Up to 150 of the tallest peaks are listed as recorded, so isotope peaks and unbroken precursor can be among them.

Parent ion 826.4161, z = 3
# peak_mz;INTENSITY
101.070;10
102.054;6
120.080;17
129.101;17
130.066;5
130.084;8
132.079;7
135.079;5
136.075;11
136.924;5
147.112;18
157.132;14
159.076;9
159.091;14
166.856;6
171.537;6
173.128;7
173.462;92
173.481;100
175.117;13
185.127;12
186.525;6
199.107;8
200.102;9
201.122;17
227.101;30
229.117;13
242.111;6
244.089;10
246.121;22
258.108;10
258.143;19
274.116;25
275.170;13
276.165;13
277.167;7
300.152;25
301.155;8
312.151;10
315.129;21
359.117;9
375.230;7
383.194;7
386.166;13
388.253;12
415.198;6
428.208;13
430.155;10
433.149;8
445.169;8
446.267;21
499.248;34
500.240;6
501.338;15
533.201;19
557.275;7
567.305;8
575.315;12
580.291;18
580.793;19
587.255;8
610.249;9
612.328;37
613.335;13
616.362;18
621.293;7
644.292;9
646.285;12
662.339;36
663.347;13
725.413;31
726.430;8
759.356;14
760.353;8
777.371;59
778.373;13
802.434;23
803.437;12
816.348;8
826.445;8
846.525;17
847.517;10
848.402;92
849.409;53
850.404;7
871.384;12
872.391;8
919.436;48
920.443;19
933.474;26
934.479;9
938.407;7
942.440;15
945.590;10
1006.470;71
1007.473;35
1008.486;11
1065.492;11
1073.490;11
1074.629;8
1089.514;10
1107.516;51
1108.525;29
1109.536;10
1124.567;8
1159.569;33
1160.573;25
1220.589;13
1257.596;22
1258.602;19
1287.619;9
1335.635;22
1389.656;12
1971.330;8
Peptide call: ALDAGALLGC[Carbamidomethyl]SIDITSAADSEAVTR
Estimated confidence: probable
Formula: C102H173N29O40S | Theoretical neutral mass: 2476.2115 Da | Mass error: +6.0 ppm | Cleavages seen: 19 of 24 | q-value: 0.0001 | Protein: Calpain-2 catalytic subunit-like protein (ROHU_023425, A0A498N161) | Organism: Labeo rohita | Neutral mass: 2476.226 Da | Residues the ladder does not order: A1-L2, A4-G5, G9-I12
Assignments: 102.054: imm. E, 157.132: a2, 159.076: internal SA, 173.128: internal SI-CO, 175.117: y1, 185.127: b2, 200.102: internal AGA, 201.122: internal SI, 229.117: internal LD, 244.089: internal DAG, 258.108: internal AAD, 276.165: y2, 300.152: b3, 301.155: b3 iso1, 315.129: internal DAGA, 375.230: y3, 428.208: b5, 446.267: y4, 499.248: b6, 575.315: y5, 612.328: b7, 613.335: b7 iso1, 662.339: y6, 663.347: y6 iso1, 725.413: b8, 759.356: y7-H2O, 760.353: y7-H2O iso1, 777.371: y7, 778.373: y7 iso1, 848.402: y8, 849.409: y8 iso1, 919.436: y9, 920.443: y9 iso1, 1006.470: y10, 1007.473: y10 iso1, 1089.514: y11-H2O, 1107.516: y11, 1108.525: y11 iso1, 1109.536: y11 iso2, 1124.567: b12-H2O, 1220.589: y12, 1257.596: b13, 1258.602: b13 iso1, 1335.635: y13
Further peaks fit a co-eluting peptide: SWTGQESLAQDDPEMWDLLQK [z=3] - 147.112: y1, 274.116: b2, 275.170: y2, 388.253: y3, 501.338: y4, 616.362: y5, 802.434: y6, 933.474: y7, 1159.569: y9

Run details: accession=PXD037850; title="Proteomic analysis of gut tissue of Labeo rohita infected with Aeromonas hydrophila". The specimen is from Labeo rohita. Experimental condition: material: intestine tissue; treatment: vehicle (PBS injection); time: 48 hours post infection. The proteins were cleaved with trypsin. Instrument: Orbitrap Fusion, HCD.